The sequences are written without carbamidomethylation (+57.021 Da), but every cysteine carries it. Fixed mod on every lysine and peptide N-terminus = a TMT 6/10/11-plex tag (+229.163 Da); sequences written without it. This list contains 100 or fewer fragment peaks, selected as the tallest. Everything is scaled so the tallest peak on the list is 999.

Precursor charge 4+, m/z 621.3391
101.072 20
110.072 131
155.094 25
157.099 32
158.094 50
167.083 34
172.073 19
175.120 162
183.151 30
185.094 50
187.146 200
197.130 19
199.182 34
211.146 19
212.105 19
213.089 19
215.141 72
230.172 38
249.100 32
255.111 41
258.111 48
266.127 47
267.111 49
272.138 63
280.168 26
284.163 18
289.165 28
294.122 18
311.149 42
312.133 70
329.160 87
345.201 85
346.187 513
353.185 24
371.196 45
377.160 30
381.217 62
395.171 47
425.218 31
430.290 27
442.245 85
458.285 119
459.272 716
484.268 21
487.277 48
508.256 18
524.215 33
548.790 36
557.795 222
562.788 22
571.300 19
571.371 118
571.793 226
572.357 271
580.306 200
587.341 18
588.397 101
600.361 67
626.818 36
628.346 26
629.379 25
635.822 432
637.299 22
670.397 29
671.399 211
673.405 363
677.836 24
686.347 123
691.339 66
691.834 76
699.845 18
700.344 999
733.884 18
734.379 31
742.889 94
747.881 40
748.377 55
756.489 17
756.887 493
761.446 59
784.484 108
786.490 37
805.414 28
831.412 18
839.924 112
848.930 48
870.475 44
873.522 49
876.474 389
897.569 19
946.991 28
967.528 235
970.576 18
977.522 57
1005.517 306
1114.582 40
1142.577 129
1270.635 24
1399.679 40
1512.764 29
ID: DLLW[Trp->Kynurenin]DEHQELPSITILGNR
Confidence: fairly high, 90%
Modifications: oxidation to kynurenine on W4
Calculated monoisotopic mass: 2481.3066 Da
Error: +8.3 ppm
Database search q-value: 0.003
Protein match: Precorrin-8X methylmutase CbiC/CobH (Dhaf_1303, B8G241)
Protein positions: 172-190
Species: Desulfitobacterium hafniense
Precursor neutral mass: 2481.327 Da
Peak annotations:
* 101.07 = immonium Q
* 110.07 = immonium H
* 157.10 = int. PS-CO
* 158.09 = y1-NH3
* 167.08 = int. PS-H2O
* 172.07 = int. GN
* 175.12 = y1
* 183.15 = int. LP-CO
* 185.09 = int. PS
* 187.15 = int. IT-CO
* 197.13 = int. IT-H2O
* 211.15 = int. LP
* 215.14 = int. IT
* 230.17 = intact tag
* 249.10 = int. EH-H2O
* 258.11 = int. QE
* 266.13 = int. HQ
* 267.11 = int. EH
* 272.14 = y2-NH3
* 289.17 = y2
* 329.16 = y3-NH3
* 345.20 = b1
* 346.19 = y3
* 353.19 = int. QEL-H2O
* 371.20 = int. QEL
* 377.16 = int. EHQ-H2O
* 395.17 = int. EHQ
* 430.29 = a2
* 442.25 = y4-NH3
* 458.29 = b2
* 459.27 = y4
* 508.26 = int. HQEL
* 524.22 = int. EHQE
* 562.79 = b7-H2O 2+
* 571.37 = b3
* 571.79 = b7 2+
* 572.36 = y5
* 626.82 = b8-H2O 2+
* 635.82 = b8 2+
* 673.41 = y6
* 691.34 = b9-H2O 2+
* 691.83 = b9-NH3 2+
* 700.34 = b9 2+
* 747.88 = b10-H2O 2+
* 748.38 = b10-NH3 2+
* 756.89 = b10 2+
* 761.45 = b4
* 786.49 = y7
* 805.41 = b11 2+
* 839.92 = b12-H2O 2+
* 848.93 = b12 2+
* 873.52 = y8
* 876.47 = b5
* 946.99 = b14-H2O 2+
* 970.58 = y9
* 977.52 = a6
* 1005.52 = b6
* 1114.58 = a7
* 1142.58 = b7
* 1270.64 = b8
* 1399.68 = b9
* 1512.76 = b10

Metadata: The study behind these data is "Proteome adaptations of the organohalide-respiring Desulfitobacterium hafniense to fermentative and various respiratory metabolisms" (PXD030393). Sampled organism(s): Desulfitobacterium hafniense DCB-2. Conditions of this sample: strain: DCB-2; material: cells; extract: OFF-Gel peptide fraction; fraction: 01. The protease used was trypsin. The mass spectrometer used was Orbitrap Fusion Lumos, with HCD as the fragmentation method.